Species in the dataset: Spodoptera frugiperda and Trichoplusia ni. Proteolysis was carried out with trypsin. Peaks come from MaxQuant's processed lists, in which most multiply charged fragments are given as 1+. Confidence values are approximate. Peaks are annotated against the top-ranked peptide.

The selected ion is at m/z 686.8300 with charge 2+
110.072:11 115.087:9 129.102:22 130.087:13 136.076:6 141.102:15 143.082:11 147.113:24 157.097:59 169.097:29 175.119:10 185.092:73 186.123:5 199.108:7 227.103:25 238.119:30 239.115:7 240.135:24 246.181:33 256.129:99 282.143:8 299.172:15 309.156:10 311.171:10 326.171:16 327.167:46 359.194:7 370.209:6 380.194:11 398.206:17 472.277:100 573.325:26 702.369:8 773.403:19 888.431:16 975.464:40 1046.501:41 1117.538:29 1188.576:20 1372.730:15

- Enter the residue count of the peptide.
  14 residues in total.

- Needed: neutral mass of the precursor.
  Computed: 1371.645 Da. Method: (m/z − 1.00728) × 2.

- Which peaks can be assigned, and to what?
  472.277 y4, 256.129 b3, 185.092 b2, 157.097 a2, 327.167 b4, 1046.501 y10, 975.464 y9, 246.181 y2, 238.119 b3-H2O, 169.097 internal PA, 1117.538 y11, 573.325 y5, 227.103 internal PE, 240.135 internal PAA, 147.113 y1, 129.102 y1-H2O, 1188.576 y12, 773.403 y7, 398.206 b5, 326.171 internal PEV, 888.431 y8, 141.102 internal PA-CO, 299.172 a4, 130.087 y1-NH3, 380.194 b5-H2O, 143.082 internal AA, 309.156 b4-H2O, 311.171 internal PAAA, 115.087 internal AA-CO, 702.369 y6, 199.108 internal TP, 370.209 a5

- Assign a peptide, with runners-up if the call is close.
  SPAAASDAETPEVK
P(correct): 99%